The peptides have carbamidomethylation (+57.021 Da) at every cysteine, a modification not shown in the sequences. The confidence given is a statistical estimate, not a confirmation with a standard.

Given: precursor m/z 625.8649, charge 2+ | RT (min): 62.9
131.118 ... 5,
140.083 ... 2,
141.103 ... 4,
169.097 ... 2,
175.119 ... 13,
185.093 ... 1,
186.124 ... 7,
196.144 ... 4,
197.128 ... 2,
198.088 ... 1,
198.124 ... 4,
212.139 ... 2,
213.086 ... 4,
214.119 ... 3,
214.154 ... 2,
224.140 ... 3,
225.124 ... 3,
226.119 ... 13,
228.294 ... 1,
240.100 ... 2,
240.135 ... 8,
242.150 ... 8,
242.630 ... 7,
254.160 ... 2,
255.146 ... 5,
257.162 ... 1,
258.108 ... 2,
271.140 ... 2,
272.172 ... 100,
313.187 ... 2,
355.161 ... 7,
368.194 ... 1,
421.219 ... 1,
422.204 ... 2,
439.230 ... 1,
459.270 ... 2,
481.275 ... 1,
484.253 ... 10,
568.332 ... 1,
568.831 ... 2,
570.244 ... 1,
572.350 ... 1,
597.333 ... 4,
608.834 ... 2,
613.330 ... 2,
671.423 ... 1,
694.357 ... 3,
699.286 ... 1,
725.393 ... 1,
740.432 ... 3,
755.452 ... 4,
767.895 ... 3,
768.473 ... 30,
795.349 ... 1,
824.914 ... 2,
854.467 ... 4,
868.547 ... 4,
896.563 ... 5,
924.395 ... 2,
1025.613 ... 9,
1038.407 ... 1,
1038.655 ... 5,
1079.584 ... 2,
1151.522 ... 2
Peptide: PQEKPVLGINR
How sure: 99%
Modified residues: none
Molecular formula: C55H95N17O16
Precursor mass error: +0.8 ppm
Matched intensity: 26%
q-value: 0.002
From protein: Putative acetyl transferase (Bmat1, C6L8Q2)
Species: Bombyx mori
Precursor neutral mass: 1249.715 Da
Peptide ends: one end was not made by the enzyme
Fragment matches:
175.119	y1
198.124	a2
226.119	b2
355.161	b3
459.270	y4
568.332	y10-H2O^2
568.831	y10-NH3^2
572.350	y5
671.423	y6
768.473	y7
896.563	y8
1025.613	y9

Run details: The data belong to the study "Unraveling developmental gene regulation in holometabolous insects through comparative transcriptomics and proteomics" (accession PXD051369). The sample was sourced from Bombyx mori. Developmental time course of the silkworm Bombyx mori covering egg, larval, pupal and adult stages, profiled by paired proteomics and 3' RNA-seq from the same whole-animal samples. Five pooled replicates per timepoint were measured by label-free single-shot proteomics to characterise stage-specific protein dynamics and compare them with transcripts and with Drosophila melanogaster. The sample was digested using trypsin. The mass spectrometer used was Orbitrap Exploris 480, with HCD as the fragmentation method.